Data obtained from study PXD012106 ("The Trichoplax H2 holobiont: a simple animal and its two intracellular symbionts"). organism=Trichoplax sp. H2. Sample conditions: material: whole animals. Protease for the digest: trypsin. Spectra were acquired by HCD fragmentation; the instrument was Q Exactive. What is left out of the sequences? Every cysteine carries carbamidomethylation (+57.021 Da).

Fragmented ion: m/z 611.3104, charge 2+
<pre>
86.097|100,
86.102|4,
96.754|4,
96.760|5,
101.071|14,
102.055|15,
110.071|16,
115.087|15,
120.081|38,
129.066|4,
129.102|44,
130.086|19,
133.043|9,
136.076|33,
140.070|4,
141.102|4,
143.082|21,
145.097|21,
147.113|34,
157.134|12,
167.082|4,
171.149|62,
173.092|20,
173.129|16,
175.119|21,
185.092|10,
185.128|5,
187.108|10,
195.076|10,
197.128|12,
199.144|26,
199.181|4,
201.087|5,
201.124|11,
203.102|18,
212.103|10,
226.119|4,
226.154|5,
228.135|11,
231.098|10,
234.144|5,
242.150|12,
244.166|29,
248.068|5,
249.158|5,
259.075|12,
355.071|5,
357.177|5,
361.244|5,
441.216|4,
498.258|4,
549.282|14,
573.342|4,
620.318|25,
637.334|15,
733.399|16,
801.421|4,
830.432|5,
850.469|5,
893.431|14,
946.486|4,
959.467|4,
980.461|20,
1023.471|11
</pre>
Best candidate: AAVSCLATLCR
Confidence in the match: firm
Theoretical neutral mass: 1220.6006 Da; Error: +4.6 ppm; Matched intensity: 29%; Order not shown by the fragments: T8-C10
Peak labels: [(86.097, "Imm-L/I"), (115.087, "a2"), (133.043, "Imm-C(cam)"), (143.082, "b2"), (175.119, "y1"), (242.150, "b3"), (549.282, "y4"), (620.318, "y5"), (733.399, "y6"), (893.431, "y7"), (980.461, "y8")]